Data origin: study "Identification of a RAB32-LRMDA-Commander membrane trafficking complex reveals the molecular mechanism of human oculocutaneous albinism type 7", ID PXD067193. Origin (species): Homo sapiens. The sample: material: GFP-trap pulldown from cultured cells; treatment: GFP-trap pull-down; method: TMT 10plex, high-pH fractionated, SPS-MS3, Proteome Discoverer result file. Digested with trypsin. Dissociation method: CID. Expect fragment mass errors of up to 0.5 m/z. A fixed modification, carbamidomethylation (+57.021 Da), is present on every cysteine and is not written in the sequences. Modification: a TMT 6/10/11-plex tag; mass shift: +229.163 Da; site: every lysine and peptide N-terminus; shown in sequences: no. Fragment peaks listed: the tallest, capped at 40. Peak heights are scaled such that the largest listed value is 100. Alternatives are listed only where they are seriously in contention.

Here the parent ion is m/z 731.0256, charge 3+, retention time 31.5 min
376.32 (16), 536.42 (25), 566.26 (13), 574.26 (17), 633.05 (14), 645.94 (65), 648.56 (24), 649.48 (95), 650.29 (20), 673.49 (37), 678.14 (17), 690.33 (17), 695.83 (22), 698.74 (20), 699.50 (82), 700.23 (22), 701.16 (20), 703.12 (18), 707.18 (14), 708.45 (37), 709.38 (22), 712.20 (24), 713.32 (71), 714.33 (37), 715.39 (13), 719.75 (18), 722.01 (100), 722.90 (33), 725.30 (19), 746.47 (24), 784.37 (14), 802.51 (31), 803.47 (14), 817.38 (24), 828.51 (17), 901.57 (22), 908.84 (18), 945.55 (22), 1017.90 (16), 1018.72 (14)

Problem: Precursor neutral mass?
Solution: Evaluating 3 × (m/z − 1.00728) gives 2190.055 Da.

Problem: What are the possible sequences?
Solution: NTETAAQCNAVEHCK, 0.99

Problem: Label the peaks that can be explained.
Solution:
376.32,y1
536.42,y2
574.26,b3
645.94,b10++
673.49,y3
725.30,p-H2O+++
746.47,b5
802.51,y4
803.47,y4 iso1
817.38,b6
828.51,b13++
901.57,y5
945.55,b7

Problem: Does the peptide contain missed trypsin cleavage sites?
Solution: Zero missed sites.

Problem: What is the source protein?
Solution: Prosaposin (PSAP, P07602), residues 505 to 519.